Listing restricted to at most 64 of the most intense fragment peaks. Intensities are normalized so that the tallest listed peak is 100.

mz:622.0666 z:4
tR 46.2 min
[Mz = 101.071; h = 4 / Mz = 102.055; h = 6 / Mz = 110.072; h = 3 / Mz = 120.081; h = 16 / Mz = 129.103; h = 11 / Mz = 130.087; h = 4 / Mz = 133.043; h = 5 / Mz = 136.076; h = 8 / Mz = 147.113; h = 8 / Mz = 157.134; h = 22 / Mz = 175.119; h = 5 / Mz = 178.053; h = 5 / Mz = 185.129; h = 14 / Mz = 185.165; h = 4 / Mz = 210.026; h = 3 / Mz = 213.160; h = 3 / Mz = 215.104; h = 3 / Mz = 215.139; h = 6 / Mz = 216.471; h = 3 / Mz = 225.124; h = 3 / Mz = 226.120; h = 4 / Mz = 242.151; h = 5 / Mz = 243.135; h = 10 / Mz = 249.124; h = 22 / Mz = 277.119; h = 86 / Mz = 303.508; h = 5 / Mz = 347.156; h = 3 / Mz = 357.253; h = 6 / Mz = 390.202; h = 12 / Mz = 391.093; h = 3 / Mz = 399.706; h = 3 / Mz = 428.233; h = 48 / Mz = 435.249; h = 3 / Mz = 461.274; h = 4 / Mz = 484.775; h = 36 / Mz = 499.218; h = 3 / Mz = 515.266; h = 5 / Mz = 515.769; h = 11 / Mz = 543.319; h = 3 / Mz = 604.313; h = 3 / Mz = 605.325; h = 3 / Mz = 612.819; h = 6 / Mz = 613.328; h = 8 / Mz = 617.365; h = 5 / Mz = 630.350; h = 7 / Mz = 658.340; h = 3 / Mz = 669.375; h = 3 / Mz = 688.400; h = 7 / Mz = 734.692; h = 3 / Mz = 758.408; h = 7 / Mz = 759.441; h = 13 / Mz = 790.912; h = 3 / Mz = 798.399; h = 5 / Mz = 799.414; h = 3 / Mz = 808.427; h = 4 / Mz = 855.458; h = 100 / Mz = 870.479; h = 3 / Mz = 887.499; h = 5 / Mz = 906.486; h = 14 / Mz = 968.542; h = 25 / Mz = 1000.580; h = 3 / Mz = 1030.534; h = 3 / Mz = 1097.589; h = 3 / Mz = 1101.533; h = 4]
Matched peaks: [(157.134, "a2"), (906.486, "y15 2+"), (185.129, "b2"), (129.103, "y1-H2O"), (147.113, "y1"), (136.076, "imm. Y"), (798.399, "y6"), (133.043, "imm. C(cam)"), (130.087, "y1-NH3"), (808.427, "y13 2+"), (1101.533, "y18 2+"), (605.325, "y10 2+"), (734.692, "y18 3+"), (399.706, "y6 2+"), (669.375, "y11 2+"), (799.414, "y13-H2O 2+")]
Suggested sequence: ALVDDC[Carbamidomethyl]PVYN[Deamidated]KPSKVPDYYLK
P(correct): 0.85
Next best: other, 0.15
PTMs: carbamidomethylation on C6 and deamidation on N10; Chemical formula: C114H173N25O35S; Theoretical neutral mass: 2484.2247 Da; Intensity explained: 17%; Cleavages seen: 8 of 20; Protein: Phosphoribosylformylglycinamidine synthase subunit PurL (purL, A0ABT6TN92)

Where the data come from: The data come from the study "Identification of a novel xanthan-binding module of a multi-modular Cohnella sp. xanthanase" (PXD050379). Sample source (organism): Cohnella sp. Culture supernatants in LDS buffer, short NuPAGE run, in-gel trypsin digestion; nanoLC C18 110 min gradient on Q Exactive HF-X, positive DDA HCD; MaxQuant LFQ. The sample: strain: 56 VKM B-36720; genome: JAZDQE000000000; material: culture supernatant (secretome); extract: in-gel tryptic digest. Digestion protease: trypsin. Frag. method: HCD.